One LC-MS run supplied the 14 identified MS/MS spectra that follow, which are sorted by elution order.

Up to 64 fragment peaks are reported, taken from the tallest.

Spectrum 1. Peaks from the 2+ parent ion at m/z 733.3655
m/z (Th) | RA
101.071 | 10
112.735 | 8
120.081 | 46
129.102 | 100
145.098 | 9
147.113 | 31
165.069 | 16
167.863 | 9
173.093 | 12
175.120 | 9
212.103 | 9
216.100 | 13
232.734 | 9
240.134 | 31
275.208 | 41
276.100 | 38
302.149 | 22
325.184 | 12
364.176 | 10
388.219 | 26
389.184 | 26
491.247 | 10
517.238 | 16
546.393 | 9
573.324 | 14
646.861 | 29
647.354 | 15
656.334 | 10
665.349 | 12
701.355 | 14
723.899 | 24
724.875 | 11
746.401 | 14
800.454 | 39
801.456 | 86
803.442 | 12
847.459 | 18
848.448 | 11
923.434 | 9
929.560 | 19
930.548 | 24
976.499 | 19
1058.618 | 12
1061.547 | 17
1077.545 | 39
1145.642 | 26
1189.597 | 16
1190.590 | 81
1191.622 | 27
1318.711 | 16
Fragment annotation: [(147.113, "y1"), (388.219, "y4"), (746.401, "y7"), (847.459, "y8"), (976.499, "y9"), (1077.545, "y10"), (1318.711, "y12"), (276.100, "b2"), (389.184, "b3"), (129.102, "y1-18"), (212.103, "b2-64"), (325.184, "b3-64"), (101.071, "imm. Q")]
ID: M[+15.9949]QLTETTEKPSGK (prob. 99%)
Formula: C60H104N16O24S
Calculated monoisotopic mass: 1464.7130 Da
Share of listed intensity explained: 31%
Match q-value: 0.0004
Stretches of unproven order: T7-K9, P10-G12

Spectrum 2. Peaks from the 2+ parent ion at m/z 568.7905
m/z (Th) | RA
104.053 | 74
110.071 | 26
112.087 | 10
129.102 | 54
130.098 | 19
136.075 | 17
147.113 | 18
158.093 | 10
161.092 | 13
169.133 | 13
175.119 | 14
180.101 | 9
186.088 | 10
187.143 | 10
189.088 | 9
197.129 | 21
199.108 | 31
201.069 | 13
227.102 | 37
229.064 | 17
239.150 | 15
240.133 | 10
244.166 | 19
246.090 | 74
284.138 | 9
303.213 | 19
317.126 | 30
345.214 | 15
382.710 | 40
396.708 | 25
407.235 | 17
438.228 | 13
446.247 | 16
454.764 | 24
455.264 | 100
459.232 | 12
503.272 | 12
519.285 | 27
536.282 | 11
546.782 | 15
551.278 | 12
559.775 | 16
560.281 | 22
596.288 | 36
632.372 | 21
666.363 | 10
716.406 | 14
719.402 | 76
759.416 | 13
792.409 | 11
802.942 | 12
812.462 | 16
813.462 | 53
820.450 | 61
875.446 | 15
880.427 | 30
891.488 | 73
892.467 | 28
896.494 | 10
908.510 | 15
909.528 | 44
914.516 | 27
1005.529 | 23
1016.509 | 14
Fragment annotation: [(147.113, "y1"), (303.213, "y2"), (519.285, "y4"), (632.372, "y5"), (719.402, "y6"), (820.450, "y7"), (891.488, "y8"), (446.247, "y8^2"), (1005.529, "y9"), (503.272, "y9^2"), (246.090, "b2"), (317.126, "b3"), (129.102, "y1-18"), (229.064, "b2-17"), (560.281, "precursor-17^2"), (104.053, "imm. M"), (112.087, "imm. R-17")]
ID: MNATSLTDRK (prob. 99%)
Formula: C45H81N15O17S
Calculated monoisotopic mass: 1135.5656 Da
Share of listed intensity explained: 40%
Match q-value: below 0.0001
Stretches of unproven order: T7-D8
Probable co-eluting peptide: TSGGRHPVTPWGKPTK (3+, m/z 569.31): b2 189.088, y3 345.214, b5 459.232, b6 596.288, y6 716.406, b8 792.409, y7 813.462

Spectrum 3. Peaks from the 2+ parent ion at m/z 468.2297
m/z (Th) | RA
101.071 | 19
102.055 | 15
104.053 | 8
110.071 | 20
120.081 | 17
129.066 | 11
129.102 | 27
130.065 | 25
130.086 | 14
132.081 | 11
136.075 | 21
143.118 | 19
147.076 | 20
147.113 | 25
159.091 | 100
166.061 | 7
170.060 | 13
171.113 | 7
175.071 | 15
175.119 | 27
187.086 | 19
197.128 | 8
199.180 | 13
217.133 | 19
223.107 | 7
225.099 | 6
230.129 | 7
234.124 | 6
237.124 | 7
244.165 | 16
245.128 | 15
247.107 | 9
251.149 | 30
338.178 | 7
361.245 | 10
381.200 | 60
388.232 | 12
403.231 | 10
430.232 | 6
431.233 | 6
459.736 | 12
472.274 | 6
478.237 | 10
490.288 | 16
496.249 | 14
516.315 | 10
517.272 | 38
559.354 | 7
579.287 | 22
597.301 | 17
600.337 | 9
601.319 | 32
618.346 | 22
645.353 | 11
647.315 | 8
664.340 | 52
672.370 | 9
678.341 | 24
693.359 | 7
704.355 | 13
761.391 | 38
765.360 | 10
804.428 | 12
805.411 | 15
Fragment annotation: [(175.119, "y1"), (388.232, "y3"), (517.272, "y4"), (664.340, "y5"), (761.391, "y6"), (381.200, "y6^2"), (175.071, "b2"), (147.076, "a2"), (102.055, "imm. E"), (120.081, "imm. F")]
ID: SSPFEVNR (prob. 90%)
Formula: C40H62N12O14
Calculated monoisotopic mass: 934.4508 Da
Share of listed intensity explained: 27%
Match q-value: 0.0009
Stretches of unproven order: V6-N7
Probable co-eluting peptide: LHSSATWQETLK (3+, m/z 467.58): y1 147.113, b2 251.149, y3 361.245, y4 490.288, b5 496.249, b6 597.301, y5 618.346, y6 804.428

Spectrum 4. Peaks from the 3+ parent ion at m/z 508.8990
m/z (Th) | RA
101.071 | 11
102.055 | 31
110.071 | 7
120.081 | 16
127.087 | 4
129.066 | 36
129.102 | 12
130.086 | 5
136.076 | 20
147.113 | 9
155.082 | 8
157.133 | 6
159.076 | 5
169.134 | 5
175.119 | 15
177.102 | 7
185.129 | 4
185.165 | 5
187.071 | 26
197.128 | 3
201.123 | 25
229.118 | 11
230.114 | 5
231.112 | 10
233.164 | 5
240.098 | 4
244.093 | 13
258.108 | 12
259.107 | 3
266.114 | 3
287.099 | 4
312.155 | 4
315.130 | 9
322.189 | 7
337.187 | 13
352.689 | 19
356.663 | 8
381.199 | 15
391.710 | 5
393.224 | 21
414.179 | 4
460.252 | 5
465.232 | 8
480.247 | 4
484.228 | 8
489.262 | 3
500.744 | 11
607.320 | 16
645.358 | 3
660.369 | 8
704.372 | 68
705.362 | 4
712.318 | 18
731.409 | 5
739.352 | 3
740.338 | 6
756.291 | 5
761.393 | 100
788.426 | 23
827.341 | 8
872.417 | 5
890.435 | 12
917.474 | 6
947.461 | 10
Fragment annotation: [(175.119, "y1"), (484.228, "y4"), (712.318, "y6"), (356.663, "y6^2"), (827.341, "y7"), (414.179, "y7^2"), (287.099, "b3"), (259.107, "a3"), (101.071, "imm. Q"), (110.071, "imm. H")]
ID: DGNQALVDPMGHDR (prob. 90%)
Formula: C61H97N21O23S
Calculated monoisotopic mass: 1523.6787 Da
Share of listed intensity explained: 11%
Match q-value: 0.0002
Stretches of unproven order: D1-N3, Q4-V7, P9-M10, G11-D13
Probable co-eluting peptide: AGEGPVDAFR (2+, m/z 509.75): b2 129.066, b3 258.108, b4 315.130, y2 322.189, y3 393.224, y5 607.320, y6 704.372, y7 761.393, y8 890.435, y9 947.461

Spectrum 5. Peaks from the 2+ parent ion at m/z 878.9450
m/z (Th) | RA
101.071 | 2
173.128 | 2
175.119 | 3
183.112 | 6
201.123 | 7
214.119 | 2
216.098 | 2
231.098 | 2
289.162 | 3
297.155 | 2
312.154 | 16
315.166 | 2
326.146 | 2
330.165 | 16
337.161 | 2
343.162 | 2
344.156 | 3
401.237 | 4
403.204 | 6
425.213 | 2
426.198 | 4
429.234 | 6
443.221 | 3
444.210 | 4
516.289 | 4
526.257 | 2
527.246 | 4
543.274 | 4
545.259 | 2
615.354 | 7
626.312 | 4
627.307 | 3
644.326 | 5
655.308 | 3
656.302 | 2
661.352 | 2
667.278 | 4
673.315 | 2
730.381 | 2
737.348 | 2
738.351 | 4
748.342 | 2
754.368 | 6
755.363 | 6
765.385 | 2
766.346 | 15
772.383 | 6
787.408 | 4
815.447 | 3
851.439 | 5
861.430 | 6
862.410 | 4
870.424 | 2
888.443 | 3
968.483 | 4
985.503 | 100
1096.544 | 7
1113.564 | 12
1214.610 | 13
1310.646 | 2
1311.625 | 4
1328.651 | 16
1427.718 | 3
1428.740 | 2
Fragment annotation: [(175.119, "y1"), (289.162, "y2"), (403.204, "y3"), (516.289, "y4"), (615.354, "y5"), (730.381, "y6"), (787.408, "y7"), (888.443, "y8"), (985.503, "y9"), (1113.564, "y10"), (1214.610, "y11"), (1328.651, "y12"), (1427.718, "y13"), (201.123, "b2"), (330.165, "b3"), (429.234, "b4"), (543.274, "b5"), (644.326, "b6"), (772.383, "b7"), (968.483, "y9-17"), (1096.544, "y10-17"), (1310.646, "y12-18"), (1311.625, "y12-17"), (183.112, "b2-18"), (312.154, "b3-18"), (526.257, "b5-17"), (626.312, "b6-18"), (627.307, "b6-17"), (754.368, "b7-18"), (755.363, "b7-17"), (173.128, "a2"), (401.237, "a4"), (870.424, "precursor-17^2"), (214.119, "internal-VN"), (216.098, "internal-NT"), (231.098, "internal-TE"), (297.155, "internal-VNT-18"), (315.166, "internal-VNT"), (326.146, "internal-NTQ-18"), (343.162, "internal-EVN"), (344.156, "internal-NTQ"), (443.221, "internal-VNTQ"), (444.210, "internal-TEVN"), (101.071, "imm. Q")]
ID: VTEVNTQPTGDVLNNR (prob. 99%)
Formula: C72H121N23O28
Calculated monoisotopic mass: 1755.8751 Da
Share of listed intensity explained: 82%
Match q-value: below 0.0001
Stretches of unproven order: V1-T2

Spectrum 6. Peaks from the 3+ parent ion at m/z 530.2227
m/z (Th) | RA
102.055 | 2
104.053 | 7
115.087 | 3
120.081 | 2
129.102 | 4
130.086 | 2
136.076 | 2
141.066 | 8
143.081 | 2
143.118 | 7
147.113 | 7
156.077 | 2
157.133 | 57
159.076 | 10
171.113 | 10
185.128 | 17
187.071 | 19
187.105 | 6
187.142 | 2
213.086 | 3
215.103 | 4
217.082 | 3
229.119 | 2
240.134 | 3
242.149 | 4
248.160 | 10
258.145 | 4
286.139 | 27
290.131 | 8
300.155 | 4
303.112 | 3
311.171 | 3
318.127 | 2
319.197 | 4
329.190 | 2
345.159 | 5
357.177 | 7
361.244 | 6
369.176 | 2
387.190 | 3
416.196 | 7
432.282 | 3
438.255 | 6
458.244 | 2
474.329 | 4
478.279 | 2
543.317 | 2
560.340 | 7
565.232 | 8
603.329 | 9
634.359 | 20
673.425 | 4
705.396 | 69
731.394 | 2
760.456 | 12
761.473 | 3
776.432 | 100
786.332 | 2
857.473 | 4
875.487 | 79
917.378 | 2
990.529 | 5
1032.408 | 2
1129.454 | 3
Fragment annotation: [(156.077, "y1"), (786.332, "y6"), (917.378, "y7"), (1032.408, "y8"), (1129.454, "y9"), (565.232, "y9^2"), (318.127, "b2"), (290.131, "a2"), (102.055, "imm. E"), (104.053, "imm. M")]
ID: MWAAPDMDEETRH (prob. 90%)
Formula: C66H97N19O23S2
Calculated monoisotopic mass: 1587.6446 Da
Share of listed intensity explained: 6%
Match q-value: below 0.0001
Stretches of unproven order: M1-W2, D8-R12

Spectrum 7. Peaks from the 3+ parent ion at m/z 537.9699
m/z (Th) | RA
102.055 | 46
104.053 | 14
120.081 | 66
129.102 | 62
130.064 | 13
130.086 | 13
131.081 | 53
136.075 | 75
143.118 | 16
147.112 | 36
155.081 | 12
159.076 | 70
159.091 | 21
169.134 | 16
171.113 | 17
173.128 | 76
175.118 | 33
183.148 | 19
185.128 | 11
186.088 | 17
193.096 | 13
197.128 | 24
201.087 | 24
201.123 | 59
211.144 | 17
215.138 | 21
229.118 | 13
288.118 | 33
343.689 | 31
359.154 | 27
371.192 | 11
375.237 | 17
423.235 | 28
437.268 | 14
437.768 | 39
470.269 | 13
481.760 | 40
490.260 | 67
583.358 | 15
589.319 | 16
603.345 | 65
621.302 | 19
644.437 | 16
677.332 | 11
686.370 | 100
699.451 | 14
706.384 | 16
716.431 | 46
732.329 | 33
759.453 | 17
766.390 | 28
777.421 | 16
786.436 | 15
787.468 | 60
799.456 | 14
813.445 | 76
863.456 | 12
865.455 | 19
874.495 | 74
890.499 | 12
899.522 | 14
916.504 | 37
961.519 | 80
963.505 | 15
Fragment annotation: [(147.112, "y1"), (589.319, "y5"), (686.370, "y6"), (343.689, "y6^2"), (799.456, "y7"), (470.269, "b4"), (583.358, "b5"), (813.445, "b7"), (129.102, "y1-18"), (130.086, "y1-17"), (201.123, "y2-17"), (102.055, "imm. E")]
ID: AREILTELPEELAK (prob. 90%)
Formula: C71H122N18O24
Calculated monoisotopic mass: 1610.8879 Da
Share of listed intensity explained: 24%
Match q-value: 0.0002
Stretches of unproven order: A1-I4, T6-E7, E10-A13
Probable co-eluting peptide: SAEALLDSLR (2+, m/z 537.79): b2 159.076, y1 175.118, b3 288.118, b4 359.154, y3 375.237, y4 490.260, y5 603.345, y6 716.431, y7 787.468, y8 916.504

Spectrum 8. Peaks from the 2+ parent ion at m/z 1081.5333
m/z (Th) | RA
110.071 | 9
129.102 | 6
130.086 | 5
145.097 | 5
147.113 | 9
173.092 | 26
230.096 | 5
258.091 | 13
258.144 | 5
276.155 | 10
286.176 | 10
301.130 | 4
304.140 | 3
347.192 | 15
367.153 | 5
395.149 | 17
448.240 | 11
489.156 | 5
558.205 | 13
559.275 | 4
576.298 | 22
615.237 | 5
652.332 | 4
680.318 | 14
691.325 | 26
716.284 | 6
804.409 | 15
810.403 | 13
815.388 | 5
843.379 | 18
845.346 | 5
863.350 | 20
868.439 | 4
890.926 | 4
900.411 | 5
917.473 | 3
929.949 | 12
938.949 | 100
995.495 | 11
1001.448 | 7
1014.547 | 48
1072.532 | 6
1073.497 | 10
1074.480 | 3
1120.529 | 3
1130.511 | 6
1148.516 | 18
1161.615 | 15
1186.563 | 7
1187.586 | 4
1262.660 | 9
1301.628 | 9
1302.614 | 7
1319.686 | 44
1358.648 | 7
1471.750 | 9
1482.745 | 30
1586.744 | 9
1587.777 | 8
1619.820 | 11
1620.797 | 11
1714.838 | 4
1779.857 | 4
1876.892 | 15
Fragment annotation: [(147.113, "y1"), (276.155, "y2"), (347.192, "y3"), (448.240, "y4"), (576.298, "y5"), (691.325, "y6"), (804.409, "y7"), (1014.547, "y9"), (1161.615, "y10"), (1262.660, "y11"), (1319.686, "y12"), (1482.745, "y13"), (1619.820, "y14"), (810.403, "y14^2"), (1876.892, "y16"), (938.949, "y16^2"), (995.495, "y17^2"), (173.092, "b2"), (286.176, "b3"), (680.318, "b6"), (843.379, "b7"), (900.411, "b8"), (1001.448, "b9"), (1148.516, "b10"), (1358.648, "b12"), (1471.750, "b13"), (1714.838, "b15"), (129.102, "y1-18"), (130.086, "y1-17"), (258.144, "y2-18"), (559.275, "y5-17"), (929.949, "y16-18^2"), (1130.511, "b10-18"), (145.097, "a2"), (815.388, "a7"), (1120.529, "a10"), (1072.532, "precursor-18^2"), (230.096, "internal-PC[+57.0215]-28"), (258.091, "internal-PC[+57.0215]"), (301.130, "internal-HY"), (395.149, "internal-PC[+57.0215]H"), (615.237, "internal-PC[+57.0215]HYG"), (716.284, "internal-PC[+57.0215]HYGT"), (110.071, "imm. H")]
ID: TAIPC[+57.0215]HYGTFPIIDQTAEK (prob. 99%)
Formula: C97H148N24O30S
Calculated monoisotopic mass: 2161.0514 Da
Share of listed intensity explained: 82%
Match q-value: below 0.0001
Stretches of unproven order: T1-A2, P4-C5, P11-I12

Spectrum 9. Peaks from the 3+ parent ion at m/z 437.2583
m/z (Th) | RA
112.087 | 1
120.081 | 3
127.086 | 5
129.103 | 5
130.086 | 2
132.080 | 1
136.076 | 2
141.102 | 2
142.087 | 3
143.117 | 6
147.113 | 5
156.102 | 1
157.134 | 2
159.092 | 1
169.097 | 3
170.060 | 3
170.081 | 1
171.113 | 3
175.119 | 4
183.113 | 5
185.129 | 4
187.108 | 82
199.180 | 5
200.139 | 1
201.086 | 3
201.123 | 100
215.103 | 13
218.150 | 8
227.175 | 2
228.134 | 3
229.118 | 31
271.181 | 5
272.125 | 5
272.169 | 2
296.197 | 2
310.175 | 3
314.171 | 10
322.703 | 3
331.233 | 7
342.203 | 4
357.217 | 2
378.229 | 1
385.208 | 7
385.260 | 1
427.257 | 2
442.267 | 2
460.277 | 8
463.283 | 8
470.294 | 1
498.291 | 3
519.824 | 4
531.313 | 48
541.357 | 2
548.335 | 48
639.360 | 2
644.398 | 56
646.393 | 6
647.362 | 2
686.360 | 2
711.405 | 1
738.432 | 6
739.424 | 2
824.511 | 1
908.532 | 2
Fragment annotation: [(175.119, "y1"), (272.169, "y2"), (385.260, "y3"), (541.357, "y4"), (271.181, "y4^2"), (378.229, "y6^2"), (463.283, "y8^2"), (519.824, "y9^2"), (548.335, "y10^2"), (215.103, "b2"), (272.125, "b3"), (385.208, "b4"), (639.360, "y5-17"), (738.432, "y6-17"), (908.532, "y8-17"), (187.108, "a2"), (228.134, "internal-GLG"), (112.087, "imm. R-17")]
ID: DVGLGIVDRLPR (prob. 99%)
Formula: C57H100N18O17
Calculated monoisotopic mass: 1308.7514 Da
Share of listed intensity explained: 35%
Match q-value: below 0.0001
Stretches of unproven order: D1-V2, G5-I6, V7-D8

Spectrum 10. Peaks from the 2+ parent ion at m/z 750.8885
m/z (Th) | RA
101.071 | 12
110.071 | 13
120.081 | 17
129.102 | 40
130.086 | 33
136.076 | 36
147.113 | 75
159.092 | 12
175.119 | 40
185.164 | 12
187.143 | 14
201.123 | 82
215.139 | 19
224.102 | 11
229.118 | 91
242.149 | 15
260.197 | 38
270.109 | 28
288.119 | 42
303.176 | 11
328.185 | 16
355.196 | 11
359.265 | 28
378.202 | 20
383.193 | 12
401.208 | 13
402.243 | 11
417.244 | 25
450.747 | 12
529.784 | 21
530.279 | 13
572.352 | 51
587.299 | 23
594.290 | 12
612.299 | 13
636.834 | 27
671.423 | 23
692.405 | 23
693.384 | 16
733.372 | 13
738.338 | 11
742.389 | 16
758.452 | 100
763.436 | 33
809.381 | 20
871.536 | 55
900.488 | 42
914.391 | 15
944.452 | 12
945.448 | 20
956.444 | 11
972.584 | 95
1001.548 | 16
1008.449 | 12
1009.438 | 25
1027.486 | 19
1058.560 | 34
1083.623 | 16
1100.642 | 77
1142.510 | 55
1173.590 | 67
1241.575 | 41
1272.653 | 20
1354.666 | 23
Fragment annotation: [(147.113, "y1"), (260.197, "y2"), (359.265, "y3"), (692.405, "y6"), (763.436, "y7"), (900.488, "y8"), (450.747, "y8^2"), (1001.548, "y9"), (1058.560, "y10"), (529.784, "y10^2"), (1173.590, "y11"), (587.299, "y11^2"), (1272.653, "y12"), (636.834, "y12^2"), (693.384, "y13^2"), (229.118, "b2"), (328.185, "b3"), (738.338, "b7"), (809.381, "b8"), (956.444, "b9"), (1027.486, "b10"), (1142.510, "b11"), (1241.575, "b12"), (1354.666, "b13"), (129.102, "y1-18"), (130.086, "y1-17"), (201.123, "a2"), (110.071, "imm. H"), (120.081, "imm. F")]
ID: DLVDGTHAFADVLK (prob. 99%)
Formula: C67H105N17O22
Calculated monoisotopic mass: 1499.7620 Da
Share of listed intensity explained: 51%
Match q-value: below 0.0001
Stretches of unproven order: none
Probable co-eluting peptide: ESALQTLSVGLVQR (2+, m/z 750.92): y1 175.119, b3 288.119, y2 303.176, y3 402.243, y5 572.352, y6 671.423, y7 758.452, y8 871.536, y9 972.584, y10 1100.642

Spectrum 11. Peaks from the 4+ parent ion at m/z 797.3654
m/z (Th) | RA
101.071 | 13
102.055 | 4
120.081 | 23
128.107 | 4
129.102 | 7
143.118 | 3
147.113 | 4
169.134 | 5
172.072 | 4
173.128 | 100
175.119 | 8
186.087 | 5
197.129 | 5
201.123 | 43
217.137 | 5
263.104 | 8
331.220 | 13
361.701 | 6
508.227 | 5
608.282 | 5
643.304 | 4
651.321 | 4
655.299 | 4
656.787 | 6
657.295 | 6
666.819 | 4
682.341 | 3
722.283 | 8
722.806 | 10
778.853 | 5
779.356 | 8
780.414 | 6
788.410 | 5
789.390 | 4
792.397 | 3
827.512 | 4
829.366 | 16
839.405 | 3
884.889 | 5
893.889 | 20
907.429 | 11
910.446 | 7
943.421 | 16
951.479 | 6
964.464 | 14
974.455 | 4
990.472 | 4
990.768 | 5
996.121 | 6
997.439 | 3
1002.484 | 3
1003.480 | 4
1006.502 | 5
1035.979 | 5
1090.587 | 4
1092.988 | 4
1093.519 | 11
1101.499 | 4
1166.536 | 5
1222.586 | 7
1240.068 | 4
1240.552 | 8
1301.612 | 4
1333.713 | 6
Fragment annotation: [(175.119, "y1"), (331.220, "y2"), (361.701, "y5^2"), (656.787, "y10^2"), (778.853, "y12^2"), (829.366, "y13^2"), (893.889, "y14^2"), (943.421, "y15^2"), (1035.979, "y17^2"), (1092.988, "y18^2"), (1166.536, "y19^2"), (1240.068, "y20^2"), (996.121, "y25^3"), (201.123, "b2"), (1002.484, "b9"), (1301.612, "b12"), (884.889, "y14-18^2"), (173.128, "a2"), (172.072, "internal-NG"), (186.087, "internal-AN"), (101.071, "imm. Q"), (102.055, "imm. E"), (120.081, "imm. F"), (779.356, "y12^2 isotope"), (1003.480, "b9 isotope")]
ID: TVANANHFFNGQVETLMGEC[+57.0215]EDYLDRR (prob. 99%)
Formula: C135H204N40O46S2
Calculated monoisotopic mass: 3185.4295 Da
Share of listed intensity explained: 60%
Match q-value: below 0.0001
Stretches of unproven order: T1-V2, A3-H7, G11-Q12, L16-M17, G18-D22, Y23-D25

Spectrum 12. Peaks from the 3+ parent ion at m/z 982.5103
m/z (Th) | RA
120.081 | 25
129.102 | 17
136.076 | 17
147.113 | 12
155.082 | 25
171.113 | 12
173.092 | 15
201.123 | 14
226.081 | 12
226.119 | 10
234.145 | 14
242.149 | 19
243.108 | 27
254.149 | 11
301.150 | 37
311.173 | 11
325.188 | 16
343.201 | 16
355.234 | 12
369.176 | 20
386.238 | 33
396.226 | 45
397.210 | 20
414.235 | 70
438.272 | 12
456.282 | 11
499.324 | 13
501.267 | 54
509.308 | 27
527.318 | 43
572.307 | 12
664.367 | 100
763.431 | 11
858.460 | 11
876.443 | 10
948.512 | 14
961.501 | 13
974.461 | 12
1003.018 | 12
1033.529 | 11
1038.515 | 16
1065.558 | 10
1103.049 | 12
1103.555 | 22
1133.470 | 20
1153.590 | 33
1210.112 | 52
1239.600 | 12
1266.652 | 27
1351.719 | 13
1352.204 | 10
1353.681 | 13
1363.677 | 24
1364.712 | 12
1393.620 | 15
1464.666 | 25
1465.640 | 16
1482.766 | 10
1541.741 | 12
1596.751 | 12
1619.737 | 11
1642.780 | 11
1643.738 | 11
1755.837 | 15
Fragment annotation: [(147.113, "y1"), (234.145, "y2"), (397.210, "y3"), (664.367, "y6"), (763.431, "y7"), (948.512, "y9"), (1353.681, "y13"), (1003.018, "y19^2"), (1038.515, "y20^2"), (1103.049, "y21^2"), (1153.590, "y22^2"), (1210.112, "y23^2"), (1266.652, "y24^2"), (1351.719, "y26^2"), (173.092, "b2"), (301.150, "b4"), (414.235, "b5"), (527.318, "b6"), (129.102, "y1-18"), (155.082, "b2-18"), (226.119, "b3-18"), (396.226, "b5-18"), (509.308, "b6-18"), (386.238, "a5"), (499.324, "a6"), (171.113, "internal-GL"), (242.149, "internal-AGL"), (243.108, "internal-GQG"), (254.149, "internal-VPG"), (311.173, "internal-NVP"), (355.234, "internal-AGLI"), (136.076, "imm. Y"), (1103.555, "y21^2 isotope")]
ID: ATAGLIITEATAITHQGQGYANVPGLYSK (prob. 90%)
Formula: C131H209N35O42
Calculated monoisotopic mass: 2944.5294 Da
Share of listed intensity explained: 63%
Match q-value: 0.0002
Stretches of unproven order: A1-T2, T11-Q16, G17-Y20, A21-N22, P24-L26

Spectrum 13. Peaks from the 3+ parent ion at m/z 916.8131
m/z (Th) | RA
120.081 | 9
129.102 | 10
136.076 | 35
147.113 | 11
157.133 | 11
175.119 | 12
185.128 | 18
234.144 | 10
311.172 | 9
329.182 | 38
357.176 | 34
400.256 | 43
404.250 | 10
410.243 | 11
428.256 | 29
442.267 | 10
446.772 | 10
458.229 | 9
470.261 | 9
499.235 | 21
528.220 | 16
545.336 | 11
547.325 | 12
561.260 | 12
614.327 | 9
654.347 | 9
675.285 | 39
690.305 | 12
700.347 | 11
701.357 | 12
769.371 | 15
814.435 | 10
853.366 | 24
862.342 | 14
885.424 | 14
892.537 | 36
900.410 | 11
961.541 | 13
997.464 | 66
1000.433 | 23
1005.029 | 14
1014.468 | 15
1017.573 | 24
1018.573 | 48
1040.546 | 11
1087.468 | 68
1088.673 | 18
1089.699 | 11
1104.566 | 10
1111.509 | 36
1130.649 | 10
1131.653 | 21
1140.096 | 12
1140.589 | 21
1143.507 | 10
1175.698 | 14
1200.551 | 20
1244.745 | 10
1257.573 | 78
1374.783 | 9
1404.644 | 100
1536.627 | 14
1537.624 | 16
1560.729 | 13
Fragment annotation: [(175.119, "y1"), (545.336, "y5"), (892.537, "y8"), (446.772, "y8^2"), (1088.673, "y10"), (1175.698, "y11"), (1104.566, "y21^2"), (1140.096, "y22^2"), (185.128, "b2"), (357.176, "b4"), (470.261, "b5"), (157.133, "a2"), (329.182, "a4"), (442.267, "a5"), (120.081, "imm. F"), (1140.589, "y22^2 isotope")]
ID: IAGDIAEASEFLNGNASPVPHIASLVR (prob. 90%)
Formula: C121H194N34O39
Calculated monoisotopic mass: 2747.4242 Da
Share of listed intensity explained: 21%
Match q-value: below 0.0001
Stretches of unproven order: I1-A2, G3-D4, E7-A16, P18-V19, P20-I22, A23-V26
Probable co-eluting peptide: DFHQFPLEEDYDVNPMDSYGLSK (3+, m/z 916.07): y1 147.113, y2 234.144, y4 404.250, b4 528.220, y6 654.347, b5 675.285, y7 769.371, b7 885.424, y8 900.410, y9 997.464, b8 1014.468, y10 1111.509, b9 1143.507, b12 1536.627

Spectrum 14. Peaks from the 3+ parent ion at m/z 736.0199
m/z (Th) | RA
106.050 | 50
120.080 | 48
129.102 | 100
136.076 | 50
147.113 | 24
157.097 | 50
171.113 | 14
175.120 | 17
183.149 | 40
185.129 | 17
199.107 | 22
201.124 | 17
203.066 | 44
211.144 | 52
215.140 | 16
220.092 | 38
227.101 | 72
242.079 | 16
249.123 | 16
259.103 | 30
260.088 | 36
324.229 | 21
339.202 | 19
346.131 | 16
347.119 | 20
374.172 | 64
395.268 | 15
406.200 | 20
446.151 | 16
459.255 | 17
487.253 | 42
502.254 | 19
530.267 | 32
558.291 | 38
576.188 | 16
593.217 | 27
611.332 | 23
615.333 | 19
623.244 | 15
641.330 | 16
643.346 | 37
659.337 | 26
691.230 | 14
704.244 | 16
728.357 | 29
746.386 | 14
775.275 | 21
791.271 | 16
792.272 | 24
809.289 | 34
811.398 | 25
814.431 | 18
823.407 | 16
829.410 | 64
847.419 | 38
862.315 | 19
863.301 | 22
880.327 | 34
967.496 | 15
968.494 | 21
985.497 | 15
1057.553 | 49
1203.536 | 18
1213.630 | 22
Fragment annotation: [(106.050, "y1"), (220.092, "y2"), (593.217, "y7"), (809.289, "y9"), (880.327, "y10"), (1203.536, "y13"), (157.097, "b2"), (530.267, "b5"), (643.346, "b6"), (1213.630, "b12"), (203.066, "y2-17"), (259.103, "y3-18"), (260.088, "y3-17"), (346.131, "y4-18"), (347.119, "y4-17"), (576.188, "y7-17"), (791.271, "y9-18"), (792.272, "y9-17"), (862.315, "y10-18"), (863.301, "y10-17"), (985.497, "b10-18"), (129.102, "a2"), (171.113, "internal-TP-28"), (183.149, "internal-PL-28"), (185.129, "internal-IA"), (199.107, "internal-TP"), (211.144, "internal-PL"), (227.101, "internal-PE"), (324.229, "internal-PLL"), (374.172, "internal-PEF"), (395.268, "internal-PLLA"), (487.253, "internal-PEFI"), (558.291, "internal-PEFIA"), (659.337, "internal-PEFIAT"), (120.080, "imm. F")]
ID: GVPEFIATSTPLLATDGGDSGNS (prob. 90%)
Formula: C94H148N24O37
Calculated monoisotopic mass: 2205.0437 Da
Share of listed intensity explained: 64%
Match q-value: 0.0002
Stretches of unproven order: G1-V2, P3-F5, A7-T10, P11-L12, T15-D16, G17-G21

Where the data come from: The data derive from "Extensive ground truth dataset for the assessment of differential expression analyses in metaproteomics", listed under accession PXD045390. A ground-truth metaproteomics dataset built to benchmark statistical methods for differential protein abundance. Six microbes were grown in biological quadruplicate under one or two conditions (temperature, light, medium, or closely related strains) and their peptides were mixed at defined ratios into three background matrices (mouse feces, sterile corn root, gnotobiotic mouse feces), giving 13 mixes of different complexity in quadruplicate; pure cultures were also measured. Enzymatic digestion was performed using trypsin. Data were collected with HCD fragmentation on Orbitrap Exploris 480.